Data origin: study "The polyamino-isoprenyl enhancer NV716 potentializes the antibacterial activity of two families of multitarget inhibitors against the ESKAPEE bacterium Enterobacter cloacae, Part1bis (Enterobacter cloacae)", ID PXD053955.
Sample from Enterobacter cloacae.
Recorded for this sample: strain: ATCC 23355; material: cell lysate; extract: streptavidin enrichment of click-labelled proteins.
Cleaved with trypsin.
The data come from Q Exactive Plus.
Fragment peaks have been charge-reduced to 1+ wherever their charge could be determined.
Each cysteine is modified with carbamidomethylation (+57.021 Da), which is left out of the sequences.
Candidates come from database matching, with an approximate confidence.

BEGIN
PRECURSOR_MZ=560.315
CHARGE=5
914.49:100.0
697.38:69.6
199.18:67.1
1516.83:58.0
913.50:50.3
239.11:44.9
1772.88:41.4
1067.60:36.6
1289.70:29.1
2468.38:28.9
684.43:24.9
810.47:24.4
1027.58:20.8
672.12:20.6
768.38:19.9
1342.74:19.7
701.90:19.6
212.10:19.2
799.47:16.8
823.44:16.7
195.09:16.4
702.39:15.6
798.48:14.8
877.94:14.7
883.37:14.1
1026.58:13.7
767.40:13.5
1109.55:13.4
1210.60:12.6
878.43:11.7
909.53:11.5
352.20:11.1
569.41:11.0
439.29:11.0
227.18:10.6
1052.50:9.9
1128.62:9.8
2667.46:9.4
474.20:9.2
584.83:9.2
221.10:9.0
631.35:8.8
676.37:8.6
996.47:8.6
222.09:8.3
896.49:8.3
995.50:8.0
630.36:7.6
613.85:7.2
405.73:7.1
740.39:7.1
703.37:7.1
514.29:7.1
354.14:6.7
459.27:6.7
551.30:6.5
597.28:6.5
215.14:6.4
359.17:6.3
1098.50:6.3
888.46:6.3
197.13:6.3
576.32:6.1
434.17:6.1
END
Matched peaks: 459.27 = y4+ | 697.38 = y6+ +HT | 810.47 = y7+ +L | 405.73 = y7++ | 909.53 = y8+ +V | 1067.60 = y10+ +GT | 584.83 = y11++ +T | 2468.38 = y23+ | 1342.74 = y25++ +SE | 1289.70 = b12+ | 701.90 = b13++ +I | 1516.83 = b14+ +N | 2667.46 = y25-NH3+ | 352.20 = int. LHT | 354.14 = int. SEH
Top hit: LSEHAQSALRPVINLTGTVLHTNLGR
Estimated confidence: strong
Mods: none; Explained intensity: 30%; Bonds covered: 11 of 25; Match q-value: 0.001; From protein: L-seryl-tRNA(Sec) selenium transferase (selA, A0A7H8UCV8); Position in protein: 71-96; Measured neutral mass: 2796.539 Da; Residues the ladder does not order: S2-E3, H4-V12, G17-T18, H21-T22, N23-R26